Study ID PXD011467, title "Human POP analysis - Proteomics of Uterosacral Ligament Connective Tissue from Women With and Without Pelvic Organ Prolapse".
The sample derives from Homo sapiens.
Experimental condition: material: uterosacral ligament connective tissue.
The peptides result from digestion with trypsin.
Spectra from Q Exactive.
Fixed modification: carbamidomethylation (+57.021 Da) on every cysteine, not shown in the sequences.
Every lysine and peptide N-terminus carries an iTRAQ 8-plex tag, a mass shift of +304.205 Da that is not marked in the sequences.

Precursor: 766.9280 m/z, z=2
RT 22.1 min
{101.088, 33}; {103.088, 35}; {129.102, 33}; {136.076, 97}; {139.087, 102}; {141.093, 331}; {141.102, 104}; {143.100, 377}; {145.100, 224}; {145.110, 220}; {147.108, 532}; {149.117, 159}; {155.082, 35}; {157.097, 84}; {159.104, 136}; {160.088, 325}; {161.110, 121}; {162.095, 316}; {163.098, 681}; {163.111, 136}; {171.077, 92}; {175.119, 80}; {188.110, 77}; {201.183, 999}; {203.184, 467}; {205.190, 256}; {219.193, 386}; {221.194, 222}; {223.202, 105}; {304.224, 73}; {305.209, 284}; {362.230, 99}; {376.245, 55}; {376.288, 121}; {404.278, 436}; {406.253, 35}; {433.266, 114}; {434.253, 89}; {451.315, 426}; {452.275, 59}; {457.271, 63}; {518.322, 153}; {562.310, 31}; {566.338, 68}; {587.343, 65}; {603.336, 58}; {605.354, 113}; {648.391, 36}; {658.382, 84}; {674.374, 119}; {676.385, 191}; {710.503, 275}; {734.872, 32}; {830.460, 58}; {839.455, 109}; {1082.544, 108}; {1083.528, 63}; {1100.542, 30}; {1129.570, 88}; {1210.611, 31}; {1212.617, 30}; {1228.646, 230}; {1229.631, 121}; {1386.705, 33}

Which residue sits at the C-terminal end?
K = lysine.

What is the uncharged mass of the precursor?
Multiplying (m/z − 1.00728) by 2 gives a neutral mass of 1531.841 Da.

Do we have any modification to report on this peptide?
No modifications to list.

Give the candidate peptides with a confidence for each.
VNSAYQDK
ID confidence: 0.99
Could also be: n/a

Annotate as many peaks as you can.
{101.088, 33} [?]; {103.088, 35} [?]; {129.102, 33} [?]; {136.076, 97} [Imm-Y]; {139.087, 102} [?]; {141.093, 331} [?]; {141.102, 104} [?]; {143.100, 377} [?]; {145.100, 224} [?]; {145.110, 220} [?]; {147.108, 532} [?]; {149.117, 159} [?]; {155.082, 35} [?]; {157.097, 84} [?]; {159.104, 136} [?]; {160.088, 325} [?]; {161.110, 121} [?]; {162.095, 316} [?]; {163.098, 681} [?]; {163.111, 136} [?]; {171.077, 92} [?]; {175.119, 80} [?]; {188.110, 77} [?]; {201.183, 999} [?]; {203.184, 467} [?]; {205.190, 256} [?]; {219.193, 386} [?]; {221.194, 222} [?]; {223.202, 105} [?]; {304.224, 73} [?]; {305.209, 284} [whole tag]; {362.230, 99} [?]; {376.245, 55} [?]; {376.288, 121} [a1]; {404.278, 436} [b1]; {406.253, 35} [?]; {433.266, 114} [?]; {434.253, 89} [?]; {451.315, 426} [y1]; {452.275, 59} [?]; {457.271, 63} [?]; {518.322, 153} [b2]; {562.310, 31} [?]; {566.338, 68} [y2]; {587.343, 65} [b3-18]; {603.336, 58} [?]; {605.354, 113} [b3]; {648.391, 36} [a4]; {658.382, 84} [b4-18]; {674.374, 119} [?]; {676.385, 191} [b4]; {710.503, 275} [?]; {734.872, 32} [?]; {830.460, 58} [?]; {839.455, 109} [b5]; {1082.544, 108} [b7]; {1083.528, 63} [?]; {1100.542, 30} [?]; {1129.570, 88} [y7]; {1210.611, 31} [?]; {1212.617, 30} [?]; {1228.646, 230} [?]; {1229.631, 121} [?]; {1386.705, 33} [?]

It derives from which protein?
Aggrecan core protein (ACAN, P16112), residues 96 to 103.

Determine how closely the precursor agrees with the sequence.
We calculate m/z 766.9301, so the error is -2.7 ppm.